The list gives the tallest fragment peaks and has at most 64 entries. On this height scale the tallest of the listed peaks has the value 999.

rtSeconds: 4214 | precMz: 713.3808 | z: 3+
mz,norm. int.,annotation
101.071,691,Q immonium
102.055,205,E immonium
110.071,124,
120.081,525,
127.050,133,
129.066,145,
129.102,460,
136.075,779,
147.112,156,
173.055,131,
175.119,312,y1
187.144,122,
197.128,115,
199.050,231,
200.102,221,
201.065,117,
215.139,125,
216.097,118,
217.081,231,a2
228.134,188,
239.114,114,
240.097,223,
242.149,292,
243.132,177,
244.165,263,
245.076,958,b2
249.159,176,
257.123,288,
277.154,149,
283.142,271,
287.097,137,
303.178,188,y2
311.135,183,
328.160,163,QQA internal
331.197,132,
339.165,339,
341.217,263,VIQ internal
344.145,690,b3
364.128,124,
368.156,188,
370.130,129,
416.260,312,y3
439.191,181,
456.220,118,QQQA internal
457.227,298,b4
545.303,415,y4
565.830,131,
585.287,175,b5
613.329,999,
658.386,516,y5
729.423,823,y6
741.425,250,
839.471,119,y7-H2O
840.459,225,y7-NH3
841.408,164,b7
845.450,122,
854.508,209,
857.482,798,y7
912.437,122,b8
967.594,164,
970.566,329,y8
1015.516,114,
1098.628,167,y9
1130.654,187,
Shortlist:
* N(deam)EVIQQQAQQLQALELQR - 98%
Backbone bonds with an ion: 15 of 17 | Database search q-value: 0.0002 | Protein: Aluminum tubes, isoform G (alt, Q960Y8) | Protein positions: 473-490 | Organism: Drosophila melanogaster | Measured neutral mass: 2137.121 Da

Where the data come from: The sample was taken from Drosophila melanogaster. Digest: trypsin. Fragmentation was carried out by HCD, with Q Exactive as the instrument.